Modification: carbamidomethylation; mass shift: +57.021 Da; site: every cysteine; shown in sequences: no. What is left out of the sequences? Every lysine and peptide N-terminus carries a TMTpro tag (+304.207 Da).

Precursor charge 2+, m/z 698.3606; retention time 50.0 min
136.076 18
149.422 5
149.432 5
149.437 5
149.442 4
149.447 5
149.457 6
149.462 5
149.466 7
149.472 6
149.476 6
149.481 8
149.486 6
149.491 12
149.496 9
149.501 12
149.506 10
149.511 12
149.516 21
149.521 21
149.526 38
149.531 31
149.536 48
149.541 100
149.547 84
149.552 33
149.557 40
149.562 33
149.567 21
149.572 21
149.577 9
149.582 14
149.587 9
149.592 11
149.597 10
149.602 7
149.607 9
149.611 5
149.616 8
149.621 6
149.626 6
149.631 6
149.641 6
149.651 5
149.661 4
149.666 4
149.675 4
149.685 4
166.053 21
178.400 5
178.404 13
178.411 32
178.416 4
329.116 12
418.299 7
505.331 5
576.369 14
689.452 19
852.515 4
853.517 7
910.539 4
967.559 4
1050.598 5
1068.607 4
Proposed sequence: LSAIYGGTYM[+15.9949] 0.85
Mods: oxidation on M10
Monoisotopic mass: 1394.7076 Da
Share of listed intensity explained: 11%
Measured neutral mass: 1394.707 Da
Peptide ends: one end was not made by the enzyme
Stretches of unproven order: G6-T8
Peak assignments: 166.053 [y1], 689.452 [b4], 136.076 [imm Y], 576.369 [b3], 329.116 [y2], 418.299 [b1], 505.331 [b2], 852.515 [b5]

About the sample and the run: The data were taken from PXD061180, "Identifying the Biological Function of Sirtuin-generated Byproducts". Sample organism: Homo sapiens. Sample details: strain: HCT116; material: cell lysate; extract: soluble fraction after 48-58 °C heat gradient; multiplexed treatments: water control, O-acetyl-ADP-ribose, ADP-ribose, nicotinamide, NAD, AMP (1 mM each). Peptides were generated by digestion with trypsin. Spectra were acquired by HCD fragmentation; the instrument was Orbitrap Fusion Lumos.